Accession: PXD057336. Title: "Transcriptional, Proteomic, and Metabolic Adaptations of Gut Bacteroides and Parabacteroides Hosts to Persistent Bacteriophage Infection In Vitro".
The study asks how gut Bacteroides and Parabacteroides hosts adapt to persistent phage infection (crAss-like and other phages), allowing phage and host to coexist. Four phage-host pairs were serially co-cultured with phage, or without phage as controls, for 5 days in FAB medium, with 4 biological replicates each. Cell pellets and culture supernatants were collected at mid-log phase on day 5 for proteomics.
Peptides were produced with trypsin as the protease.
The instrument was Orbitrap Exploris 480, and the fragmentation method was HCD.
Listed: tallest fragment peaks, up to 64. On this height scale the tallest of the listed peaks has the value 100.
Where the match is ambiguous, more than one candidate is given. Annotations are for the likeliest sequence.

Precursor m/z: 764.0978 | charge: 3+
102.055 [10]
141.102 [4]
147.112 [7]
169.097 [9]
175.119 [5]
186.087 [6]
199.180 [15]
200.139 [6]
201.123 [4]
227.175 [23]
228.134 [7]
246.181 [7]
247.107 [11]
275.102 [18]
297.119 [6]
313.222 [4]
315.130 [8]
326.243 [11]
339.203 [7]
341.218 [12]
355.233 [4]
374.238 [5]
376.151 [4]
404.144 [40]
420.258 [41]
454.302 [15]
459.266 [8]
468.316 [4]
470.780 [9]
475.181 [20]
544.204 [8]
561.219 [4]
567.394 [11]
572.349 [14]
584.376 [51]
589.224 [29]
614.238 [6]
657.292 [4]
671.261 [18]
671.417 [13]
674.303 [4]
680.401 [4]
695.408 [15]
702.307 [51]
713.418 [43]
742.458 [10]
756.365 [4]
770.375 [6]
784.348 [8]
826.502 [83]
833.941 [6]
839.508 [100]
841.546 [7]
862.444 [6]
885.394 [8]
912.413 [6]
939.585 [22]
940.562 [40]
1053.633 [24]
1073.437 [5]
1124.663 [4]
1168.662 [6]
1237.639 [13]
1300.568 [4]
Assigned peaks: 175.12 y1 +R, 459.27 y4 +NAV, 572.35 y5 +L, 671.42 y6 +V, 742.46 y7 +A, 839.51 y8 +P, 420.26 y8 2+, 940.56 y9 +T, 470.78 y9 2+, 1053.63 y10 +I, 1168.66 y11 +D, 833.94 y16 2+, 862.44 y17 2+ +G, 227.18 b2 +II, 326.24 b3 +V, 454.30 b5 +AG, 1237.64 b13, 199.18 a2, 228.13 internal-VAG, 341.22 internal-IVAG, 614.24 internal-PGSEQD, 102.06 immonium E
Shortlist:
1. IIVAGIGPGSEQDITPAVLNAVR (prob. 99%)
Theoretical neutral mass: 2289.2692 Da | Cleavages seen: 14 of 22 | Residues the ladder does not order: A4-G5, P8-Q12, N20-V22